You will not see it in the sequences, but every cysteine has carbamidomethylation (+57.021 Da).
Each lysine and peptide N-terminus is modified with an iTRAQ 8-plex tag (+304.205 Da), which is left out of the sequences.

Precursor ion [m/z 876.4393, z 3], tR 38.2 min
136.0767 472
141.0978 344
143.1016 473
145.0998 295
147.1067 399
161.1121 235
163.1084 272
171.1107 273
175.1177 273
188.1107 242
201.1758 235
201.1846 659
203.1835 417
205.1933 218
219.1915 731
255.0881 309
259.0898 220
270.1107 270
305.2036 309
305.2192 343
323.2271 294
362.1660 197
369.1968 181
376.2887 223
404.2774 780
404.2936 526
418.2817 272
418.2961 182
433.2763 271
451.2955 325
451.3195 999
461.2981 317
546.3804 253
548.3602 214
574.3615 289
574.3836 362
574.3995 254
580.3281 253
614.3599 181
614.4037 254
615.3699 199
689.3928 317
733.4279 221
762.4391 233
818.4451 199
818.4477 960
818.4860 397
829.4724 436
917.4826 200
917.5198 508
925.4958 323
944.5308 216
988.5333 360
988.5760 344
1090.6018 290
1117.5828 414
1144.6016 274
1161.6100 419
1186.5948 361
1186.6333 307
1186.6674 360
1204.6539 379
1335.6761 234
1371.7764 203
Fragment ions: 451.3195 y1+, 818.4477 b5+, 404.2774 b1+, 917.5198 b6+, 136.0767 immonium Y, 829.4724 y4+, 1161.6100 y7+, 1117.5828 b8+, 1204.6539 b9+, 574.3836 b3+, 988.5760 b7+, 925.4958 y5-H2O+, 461.2981 b2+, 1186.6333 b9-H2O+, 1090.6018 y6+, 1144.6016 y7-NH3+, 546.3804 a3+, 1335.6761 b10+, 376.2887 a1+
Top hit: VGIN[Deamidated]EVAESMMAFNTNYK
How sure: very likely, 95%
Mods: deamidation on N4
Calculated mass: 2626.3232 Da
Mass error: -10.3 ppm
Cleavages seen: 13 of 17
Order taken from the database: N4-E5, F13-N14, T15-Y17

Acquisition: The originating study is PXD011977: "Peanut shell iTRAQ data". The sample derives from Arachis hypogaea. Experimental condition: run type: fraction series; material: shell; extract: high-pH reversed-phase peptide fraction; itraq channels: mixed treatment conditions. Protease for the digest: trypsin. Instrument | TripleTOF 5600.